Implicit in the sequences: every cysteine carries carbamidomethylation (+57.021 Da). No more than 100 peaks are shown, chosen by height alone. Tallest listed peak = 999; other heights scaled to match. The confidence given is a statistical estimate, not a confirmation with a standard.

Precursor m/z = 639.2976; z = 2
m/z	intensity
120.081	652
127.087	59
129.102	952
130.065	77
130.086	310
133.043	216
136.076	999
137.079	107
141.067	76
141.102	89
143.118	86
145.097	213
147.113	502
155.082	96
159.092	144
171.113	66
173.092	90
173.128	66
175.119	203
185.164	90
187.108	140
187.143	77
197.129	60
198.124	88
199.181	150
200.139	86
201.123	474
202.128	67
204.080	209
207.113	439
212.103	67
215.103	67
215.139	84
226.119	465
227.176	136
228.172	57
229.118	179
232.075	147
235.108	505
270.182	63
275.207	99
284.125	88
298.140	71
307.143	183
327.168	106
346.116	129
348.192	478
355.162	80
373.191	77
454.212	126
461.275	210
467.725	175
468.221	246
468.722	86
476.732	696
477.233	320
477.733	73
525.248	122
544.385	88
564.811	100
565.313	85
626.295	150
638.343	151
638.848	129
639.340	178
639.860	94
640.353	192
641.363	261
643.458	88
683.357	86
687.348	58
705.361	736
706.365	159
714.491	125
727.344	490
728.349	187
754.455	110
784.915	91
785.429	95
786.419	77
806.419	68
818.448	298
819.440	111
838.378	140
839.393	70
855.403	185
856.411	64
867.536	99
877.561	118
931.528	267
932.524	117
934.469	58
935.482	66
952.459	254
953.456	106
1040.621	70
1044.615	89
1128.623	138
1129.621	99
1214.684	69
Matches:
1) (-17.03)-QDVPQTTAFCK, 99%
Modifications: cyclisation to pyroglutamate on the N-terminus; Formula: C55H84N14O19S; Precursor mass error: +3.8 ppm; Intensity explained: 35%; Bonds covered: 8 of 10; Protein match: Integrin beta subunit tail domain-containing protein (LOC127367762, A0A8C4GLZ1); Organism: Dicentrarchus labrax
Peak annotations: 147.113 is y1 | 307.143 is y2 | 454.212 is y3 | 525.248 is y4 | 626.295 is y5 | 727.344 is y6 | 855.403 is y7 | 952.459 is y8 | 476.732 is y8^2 | 129.102 is y1-H2O | 130.086 is y1-NH3 | 838.378 is y7-NH3 | 467.725 is y8-H2O^2 | 468.221 is y8-NH3^2 | 298.140 is a3 | 327.168 is int. PQT | 120.081 is F immonium | 133.043 is C(cam) immonium | 468.722 is y8-NH3^2 iso1 | 477.233 is y8^2 iso1 | 477.733 is y8^2 iso2 | 728.349 is y6 iso1 | 856.411 is y7 iso1 | 953.456 is y8 iso1
Probably co-isolated: CANPGEASSYYAVAVVKK, charge 3, m/z 638.65; its peaks: 232.075 is b2 | 275.207 is y2 | 346.116 is b3 | 544.385 is y5 | 714.491 is y7 | 1040.621 is y9 | 1214.684 is y11

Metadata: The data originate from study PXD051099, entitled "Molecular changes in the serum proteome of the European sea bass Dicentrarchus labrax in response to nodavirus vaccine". Material from Dicentrarchus labrax was analysed. Protease used: trypsin. Analysis was carried out on Orbitrap Exploris 480.